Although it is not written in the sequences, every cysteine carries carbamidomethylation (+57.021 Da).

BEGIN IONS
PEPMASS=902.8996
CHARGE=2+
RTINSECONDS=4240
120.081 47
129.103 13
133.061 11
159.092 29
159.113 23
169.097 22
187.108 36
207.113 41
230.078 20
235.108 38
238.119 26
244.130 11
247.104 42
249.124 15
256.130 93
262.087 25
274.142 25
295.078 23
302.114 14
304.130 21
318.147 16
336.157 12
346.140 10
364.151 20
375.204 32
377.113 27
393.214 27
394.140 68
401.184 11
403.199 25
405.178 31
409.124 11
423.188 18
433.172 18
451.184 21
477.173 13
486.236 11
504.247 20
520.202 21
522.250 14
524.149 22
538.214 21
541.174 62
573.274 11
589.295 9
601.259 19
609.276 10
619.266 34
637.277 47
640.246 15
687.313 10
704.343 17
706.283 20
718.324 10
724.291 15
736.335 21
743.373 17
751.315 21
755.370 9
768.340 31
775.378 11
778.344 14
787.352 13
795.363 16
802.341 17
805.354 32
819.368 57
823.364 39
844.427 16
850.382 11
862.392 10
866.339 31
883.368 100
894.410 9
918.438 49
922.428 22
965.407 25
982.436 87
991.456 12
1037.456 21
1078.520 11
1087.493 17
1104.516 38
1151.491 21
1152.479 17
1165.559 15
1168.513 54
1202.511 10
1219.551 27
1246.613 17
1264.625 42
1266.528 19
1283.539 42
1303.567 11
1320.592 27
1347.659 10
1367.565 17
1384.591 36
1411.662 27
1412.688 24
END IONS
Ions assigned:
| m/z | ion |
|---|---|
| 133.061 | y1 +N |
| 247.104 | y2 +N |
| 394.140 | y3 +M[+15.9949] |
| 541.174 | y4 +M[+15.9949] |
| 640.246 | y5 +V |
| 768.340 | y6 +K |
| 883.368 | y7 +D |
| 982.436 | y8 +V |
| 1168.513 | y9 +W |
| 1283.539 | y10 +D |
| 1384.591 | y11 +T |
| 187.108 | b2 +VS |
| 274.142 | b3 +S |
| 637.277 | b6 +FTD |
| 823.364 | b7 +W |
| 922.428 | b8 +V |
| 1037.456 | b9 +D |
| 1165.559 | b10 +K |
| 1264.625 | b11 +V |
| 1411.662 | b12 +M[+15.9949] |
| 230.078 | y2-NH3 |
| 377.113 | y3-NH3 |
| 524.149 | y4-NH3 |
| 704.343 | y6-CH4SO |
| 751.315 | y6-NH3 |
| 819.368 | y7-CH4SO |
| 866.339 | y7-NH3 |
| 918.438 | y8-CH4SO |
| 965.407 | y8-NH3 |
| 1104.516 | y9-CH4SO |
| 1151.491 | y9-NH3 |
| 1219.551 | y10-CH4SO |
| 1266.528 | y10-NH3 |
| 1320.592 | y11-CH4SO |
| 1367.565 | y11-NH3 |
| 169.097 | b2-H2O |
| 256.130 | b3-H2O |
| 403.199 | b4-H2O |
| 504.247 | b5-H2O |
| 805.354 | b7-H2O |
| 1246.613 | b11-H2O |
| 1347.659 | b12-CH4SO |
| 159.113 | a2 |
| 207.113 | internal SF-CO |
| 235.108 | internal SF |
| 244.130 | internal DK |
| 249.124 | internal FT |
| 262.087 | internal M[+15.9949]N |
| 295.078 | internal M[+15.9949]M[+15.9949] |
| 302.114 | internal DW |
| 318.147 | internal SFT-H2O |
| 336.157 | internal SFT |
| 346.140 | internal FTD-H2O |
| 364.151 | internal FTD |
| 375.204 | internal KVM[+15.9949] |
| 401.184 | internal DWV |
| 409.124 | internal M[+15.9949]M[+15.9949]N |
| 423.188 | internal SSFT |
| 451.184 | internal SFTD |
| 120.081 | imm(F) |
| 159.092 | imm(W) |
Shortlist: {"VSSFTDWVDKVM[+15.9949]M[+15.9949]NN": "99%"}
Modifications: oxidation on M12 and oxidation on M13 | Theoretical neutral mass: 1803.7808 Da | Precursor error: +2.1 ppm | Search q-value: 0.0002 | Protein's organism: Danio rerio | Precursor neutral mass: 1803.785 Da

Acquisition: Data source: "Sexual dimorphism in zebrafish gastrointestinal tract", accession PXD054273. The sample analysed here came from Danio rerio. Label-free proteomics of the zebrafish gastrointestinal tract to identify proteins underlying sexual dimorphism in digestion, absorption and drug metabolism. Proteins were digested with trypsin. Peptides were fragmented with HCD and the spectra were recorded on Q Exactive HF.